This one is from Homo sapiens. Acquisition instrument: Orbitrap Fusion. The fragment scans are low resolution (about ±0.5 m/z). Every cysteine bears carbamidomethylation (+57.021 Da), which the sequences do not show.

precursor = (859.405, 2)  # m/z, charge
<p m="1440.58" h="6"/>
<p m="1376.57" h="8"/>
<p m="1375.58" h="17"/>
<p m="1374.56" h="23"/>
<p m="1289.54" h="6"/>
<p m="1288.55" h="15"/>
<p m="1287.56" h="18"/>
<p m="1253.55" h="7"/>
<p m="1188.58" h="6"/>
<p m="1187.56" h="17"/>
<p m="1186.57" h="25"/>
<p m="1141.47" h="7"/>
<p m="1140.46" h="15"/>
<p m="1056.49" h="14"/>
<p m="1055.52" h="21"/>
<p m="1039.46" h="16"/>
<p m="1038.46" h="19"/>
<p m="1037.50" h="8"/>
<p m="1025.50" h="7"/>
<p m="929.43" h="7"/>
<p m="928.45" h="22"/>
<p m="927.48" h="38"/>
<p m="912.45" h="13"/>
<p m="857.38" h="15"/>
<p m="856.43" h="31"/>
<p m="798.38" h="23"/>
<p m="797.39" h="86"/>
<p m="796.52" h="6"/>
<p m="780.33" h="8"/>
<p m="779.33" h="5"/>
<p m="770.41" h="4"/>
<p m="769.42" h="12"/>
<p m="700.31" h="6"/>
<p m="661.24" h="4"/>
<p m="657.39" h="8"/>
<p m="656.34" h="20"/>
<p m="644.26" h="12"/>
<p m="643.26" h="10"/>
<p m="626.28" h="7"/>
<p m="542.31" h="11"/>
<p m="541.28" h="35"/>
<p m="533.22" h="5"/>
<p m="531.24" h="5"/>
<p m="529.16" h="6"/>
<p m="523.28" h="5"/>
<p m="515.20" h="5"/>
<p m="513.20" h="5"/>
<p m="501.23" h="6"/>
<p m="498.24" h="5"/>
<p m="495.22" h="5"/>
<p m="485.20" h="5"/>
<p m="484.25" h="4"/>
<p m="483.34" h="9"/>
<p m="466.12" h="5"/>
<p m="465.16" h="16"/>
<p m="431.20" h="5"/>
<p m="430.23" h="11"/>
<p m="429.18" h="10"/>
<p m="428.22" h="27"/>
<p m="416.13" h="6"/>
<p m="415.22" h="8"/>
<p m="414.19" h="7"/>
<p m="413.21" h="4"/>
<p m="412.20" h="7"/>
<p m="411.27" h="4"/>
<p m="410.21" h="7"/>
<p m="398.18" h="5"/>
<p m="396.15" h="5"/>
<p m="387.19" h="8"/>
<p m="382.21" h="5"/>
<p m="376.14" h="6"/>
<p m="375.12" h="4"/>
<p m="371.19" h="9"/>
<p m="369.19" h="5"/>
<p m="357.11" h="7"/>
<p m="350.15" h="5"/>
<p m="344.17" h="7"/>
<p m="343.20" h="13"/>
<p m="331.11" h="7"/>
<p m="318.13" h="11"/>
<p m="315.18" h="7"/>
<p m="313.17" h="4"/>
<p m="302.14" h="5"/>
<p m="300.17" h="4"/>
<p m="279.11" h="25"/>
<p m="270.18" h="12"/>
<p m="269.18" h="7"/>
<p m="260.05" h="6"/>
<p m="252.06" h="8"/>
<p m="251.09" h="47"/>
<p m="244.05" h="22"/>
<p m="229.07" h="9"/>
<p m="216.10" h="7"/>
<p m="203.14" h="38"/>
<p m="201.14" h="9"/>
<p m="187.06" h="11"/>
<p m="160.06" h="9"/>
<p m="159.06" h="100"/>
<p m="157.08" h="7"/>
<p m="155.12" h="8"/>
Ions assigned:
* 155.12 = y1
* 251.09 = a2
* 269.18 = y2
* 279.11 = b2
* 350.15 = b3
* 382.21 = y3
* 465.16 = b4
* 466.12 = b4 iso1
* 483.34 = y4
* 626.28 = y5-NH3
* 643.26 = y5
* 700.31 = y6
* 779.33 = y7-H2O
* 780.33 = y7-NH3
* 797.39 = y7
* 798.38 = y7 iso1
* 912.45 = y8
* 1025.50 = y9
* 1140.46 = y10
* 1141.47 = y10 iso1
* 1253.55 = y11
Putative IDs:
* FMADIDLDPGCTLNK(+8.01), probability 0.99
Theoretical neutral mass: 1716.7942 Da; Share of listed intensity explained: 25%; From protein: Threonine--tRNA ligase 1, cytoplasmic (TARS1, P26639); Protein's organism: Homo sapiens; Precursor neutral mass: 1716.795 Da; Order not shown by the fragments: F1-M2